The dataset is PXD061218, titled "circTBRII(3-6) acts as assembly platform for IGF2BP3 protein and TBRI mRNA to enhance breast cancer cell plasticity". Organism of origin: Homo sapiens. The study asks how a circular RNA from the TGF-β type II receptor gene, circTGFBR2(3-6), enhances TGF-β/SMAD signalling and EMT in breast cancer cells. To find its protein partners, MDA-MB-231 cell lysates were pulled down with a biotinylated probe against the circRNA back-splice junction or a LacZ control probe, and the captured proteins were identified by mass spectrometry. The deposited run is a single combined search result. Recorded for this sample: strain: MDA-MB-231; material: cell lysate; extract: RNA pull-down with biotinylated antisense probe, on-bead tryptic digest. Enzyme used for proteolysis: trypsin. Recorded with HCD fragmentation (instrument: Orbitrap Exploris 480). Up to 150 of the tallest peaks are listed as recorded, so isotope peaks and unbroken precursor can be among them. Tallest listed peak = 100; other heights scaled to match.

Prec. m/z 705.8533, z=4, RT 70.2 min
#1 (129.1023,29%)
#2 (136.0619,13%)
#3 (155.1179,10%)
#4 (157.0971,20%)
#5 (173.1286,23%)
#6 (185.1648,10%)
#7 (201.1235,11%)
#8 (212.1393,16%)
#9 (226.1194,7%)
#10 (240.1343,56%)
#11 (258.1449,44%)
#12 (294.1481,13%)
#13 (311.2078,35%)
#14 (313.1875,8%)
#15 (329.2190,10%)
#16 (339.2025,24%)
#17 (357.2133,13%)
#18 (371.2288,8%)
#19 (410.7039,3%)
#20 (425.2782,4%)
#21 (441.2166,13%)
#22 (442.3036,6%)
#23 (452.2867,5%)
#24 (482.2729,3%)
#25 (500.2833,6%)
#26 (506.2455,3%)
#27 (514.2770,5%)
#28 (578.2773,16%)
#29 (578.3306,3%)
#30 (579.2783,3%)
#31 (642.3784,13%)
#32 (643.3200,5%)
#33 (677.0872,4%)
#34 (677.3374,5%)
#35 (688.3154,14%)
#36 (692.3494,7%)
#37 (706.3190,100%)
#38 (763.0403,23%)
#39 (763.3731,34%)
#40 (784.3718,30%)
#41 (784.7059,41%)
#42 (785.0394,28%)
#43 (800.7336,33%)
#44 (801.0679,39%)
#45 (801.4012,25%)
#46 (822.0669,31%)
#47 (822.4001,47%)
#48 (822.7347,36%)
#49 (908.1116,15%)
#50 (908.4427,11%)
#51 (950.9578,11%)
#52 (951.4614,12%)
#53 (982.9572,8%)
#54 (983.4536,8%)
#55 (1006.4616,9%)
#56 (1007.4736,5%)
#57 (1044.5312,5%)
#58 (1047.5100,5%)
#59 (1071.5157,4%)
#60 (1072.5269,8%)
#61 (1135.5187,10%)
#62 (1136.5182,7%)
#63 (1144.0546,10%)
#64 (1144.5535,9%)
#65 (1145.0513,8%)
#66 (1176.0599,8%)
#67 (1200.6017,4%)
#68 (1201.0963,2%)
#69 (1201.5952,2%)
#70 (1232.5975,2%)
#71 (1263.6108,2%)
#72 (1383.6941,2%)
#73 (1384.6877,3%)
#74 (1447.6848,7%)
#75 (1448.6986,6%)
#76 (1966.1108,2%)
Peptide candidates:
- VGTVIGSNKLEQM[+15.9949]PSKEDAIEHFM[+15.9949]K [99%]
PTMs: oxidation on M13 and oxidation on M24; Calculated monoisotopic mass: 2819.3834 Da; Mass error: +0.3 ppm; Matched intensity: 59%; Backbone bonds with an ion: 13 of 24; Protein match: Poly [ADP-ribose] polymerase 1 (PARP1, P09874); Position in protein: 592-616; Observed mass: 2819.384 Da; Order taken from the database: V1-G2, G6-K9, L10-M13, P14-S15, D18-A19, I20-E21, M24-K25
Fragment matches:
m/z 129.1023: a(2)
m/z 157.0971: b(2)
m/z 173.1286: TV-CO internal
m/z 201.1235: TV internal
m/z 240.1343: b(3)-H2O
m/z 258.1449: b(3)
m/z 294.1481: y(2)
m/z 313.1875: PSK internal
m/z 329.2190: a(4)
m/z 339.2025: b(4)-H2O
m/z 357.2133: b(4)
m/z 371.2288: KLE internal
m/z 410.7039: y(6)++
m/z 441.2166: y(3)
m/z 452.2867: b(5)-H2O
m/z 514.2770: y(4)-CH4SO
m/z 578.2773: y(4)
m/z 579.2783: y(4) M+1
m/z 643.3200: y(5)-CH4SO
m/z 784.3718: y(20)+++
m/z 784.7059: y(20)+++ M+1
m/z 785.0394: y(20)+++ M+2
m/z 822.0669: y(21)+++
m/z 822.4001: y(21)+++ M+1
m/z 822.7347: y(21)+++ M+2
m/z 950.9578: y(16)-CH4SO++
m/z 951.4614: y(16)-CH4SO++ M+1
m/z 982.9572: y(16)++
m/z 983.4536: y(16)++ M+1
m/z 1006.4616: y(8)
m/z 1007.4736: y(8) M+1
m/z 1071.5157: y(9)-CH4SO
m/z 1135.5187: y(9)
m/z 1136.5182: y(9) M+1
m/z 1144.0546: y(20)-CH4SO++
m/z 1144.5535: y(20)-CH4SO++ M+1
m/z 1145.0513: y(20)-CH4SO++ M+2
m/z 1176.0599: y(20)++
m/z 1200.6017: y(21)-CH4SO++
m/z 1201.0963: y(21)-CH4SO++ M+1
m/z 1201.5952: y(21)-CH4SO++ M+2
m/z 1232.5975: y(21)++
m/z 1263.6108: y(10)
m/z 1383.6941: y(12)-CH4SO
m/z 1384.6877: y(12)-CH4SO M+1
m/z 1447.6848: y(12)
m/z 1448.6986: y(12) M+1